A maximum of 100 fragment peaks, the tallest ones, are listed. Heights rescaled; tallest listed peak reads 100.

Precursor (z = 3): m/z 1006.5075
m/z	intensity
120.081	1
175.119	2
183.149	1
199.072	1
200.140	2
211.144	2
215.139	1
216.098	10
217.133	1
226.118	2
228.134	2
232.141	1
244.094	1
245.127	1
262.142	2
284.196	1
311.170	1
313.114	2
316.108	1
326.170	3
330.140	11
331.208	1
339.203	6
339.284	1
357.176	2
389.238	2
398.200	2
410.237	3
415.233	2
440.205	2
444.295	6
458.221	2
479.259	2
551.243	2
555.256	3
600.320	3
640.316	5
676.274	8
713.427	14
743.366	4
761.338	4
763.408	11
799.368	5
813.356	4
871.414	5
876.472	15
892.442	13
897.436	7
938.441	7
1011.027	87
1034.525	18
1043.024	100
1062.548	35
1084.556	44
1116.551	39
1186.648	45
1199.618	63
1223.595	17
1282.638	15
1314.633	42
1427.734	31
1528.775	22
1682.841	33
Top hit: SQNIETLFPIQAM(+15.99)TLDHGIEGFDIVGR (confidence 99%)
Formula: C133H209N35O43S
Monoisotopic mass: 3016.4964 Da
Precursor error: +1.4 ppm
Explained intensity: 77%
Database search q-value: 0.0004
Protein match: RNA helicase (PPAR00522_LOCUS5932, A0A7S0UVH6)
Residues: 110-136
Order taken from the database: S1-Q2, I4-L7, P9-M13, G18-I19, G21-D23
Peaks accounted for:
y19(2+) 1043.024
y19-CH4SO(2+) 1011.027
y11 1199.618
y20-CH4SO(2+) 1084.556
y12 1314.633
y20(2+) 1116.551
y10 1062.548
y16-CH4SO 1682.841
y13 1427.734
y14 1528.775
y19-NH3(2+) 1034.525
y8 892.442
b3 330.140
y7 763.408
b2 216.098
PIQ internal 339.203
y4 444.295
PIQA internal 410.237
y11(2+) 600.320
NIET internal 458.221
b3-NH3 313.114
NIE internal 357.176
NI internal 228.134
y1 175.119
PI internal 211.144
NI-CO internal 200.140
TL internal 215.139
FP internal 245.127
PI-CO internal 183.149
y2 232.141
Imm-F 120.081
b2-NH3 199.072
y3 331.208
FP-CO internal 217.133

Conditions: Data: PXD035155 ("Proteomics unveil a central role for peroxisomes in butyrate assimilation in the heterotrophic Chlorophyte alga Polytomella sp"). The biological material was derived from Polytomella sp. SAG 198.80. Sample details: strain: SAG 198.80; material: cells; medium: HAP medium with acetate (1 gC/L); time: exponential growth phase. The protease here was trypsin. Note that the instrument was Q Exactive HF.